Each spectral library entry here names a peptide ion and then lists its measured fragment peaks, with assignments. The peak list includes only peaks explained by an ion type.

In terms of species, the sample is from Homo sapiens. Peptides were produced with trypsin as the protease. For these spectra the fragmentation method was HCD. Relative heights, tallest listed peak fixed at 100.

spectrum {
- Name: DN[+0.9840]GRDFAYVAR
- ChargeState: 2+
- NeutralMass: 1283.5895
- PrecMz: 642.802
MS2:
112.0869 | 3 "immonium R-NH3" / 136.0754 | 21 "immonium Y" / 143.1181 | 4 "internal-VA-CO" / 157.1084 | 4 "y1-H2O" / 158.0922 | 19 "y1-NH3"
171.1128 | 6 "internal-VA" / 175.1187 | 100 "y1" / 229.1294 | 29 "y2-NH3" / 246.1559 | 74 "y2" / 345.2256 | 9 "y3"
508.2902 | 11 "y4" / 559.2078 | 39 "b5" / 562.2993 | 7 "y5-NH3" / 579.3242 | 32 "y5" / 634.2925 | 7 "parent-NH3++"
726.3937 | 60 "y6" / 777.3187 | 10 "b7" / 841.4120 | 33 "y7" / 940.3815 | 22 "b8" / 1039.4548 | 20 "b9"
1110.4847 | 24 "b10"
}
Assignment confidence: 99%